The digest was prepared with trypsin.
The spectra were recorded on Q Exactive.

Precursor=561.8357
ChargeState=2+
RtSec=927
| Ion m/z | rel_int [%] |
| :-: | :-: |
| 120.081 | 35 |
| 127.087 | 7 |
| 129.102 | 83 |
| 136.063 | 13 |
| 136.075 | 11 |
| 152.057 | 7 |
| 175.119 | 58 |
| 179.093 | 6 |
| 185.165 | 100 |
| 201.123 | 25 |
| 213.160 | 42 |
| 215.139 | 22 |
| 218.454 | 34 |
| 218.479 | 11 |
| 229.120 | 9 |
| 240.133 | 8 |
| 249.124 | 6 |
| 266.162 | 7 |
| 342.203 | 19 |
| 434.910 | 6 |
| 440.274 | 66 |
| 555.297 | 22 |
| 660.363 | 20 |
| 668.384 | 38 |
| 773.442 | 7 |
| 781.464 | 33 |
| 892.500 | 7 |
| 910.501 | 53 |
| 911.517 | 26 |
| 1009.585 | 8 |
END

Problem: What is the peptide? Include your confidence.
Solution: IVEIIDHKR (confidence 99%)

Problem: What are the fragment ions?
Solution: y1 (175.119) | y3 (440.274) | y4 (555.297) | y5 (668.384) | y6 (781.464) | y7 (910.501) | y8 (1009.585) | b2 (213.160) | b3 (342.203) | y7-H2O (892.500) | a2 (185.165) | internal-VE-CO (201.123) | internal-VE (229.120) | internal-HK (266.162)

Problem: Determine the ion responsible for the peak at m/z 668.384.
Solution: m/z 668.384 = y5; the last 5 residues (IDHKR), charge 1+.

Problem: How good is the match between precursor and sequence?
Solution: That is an error of +1.0 ppm, since the calculated m/z is 561.8351.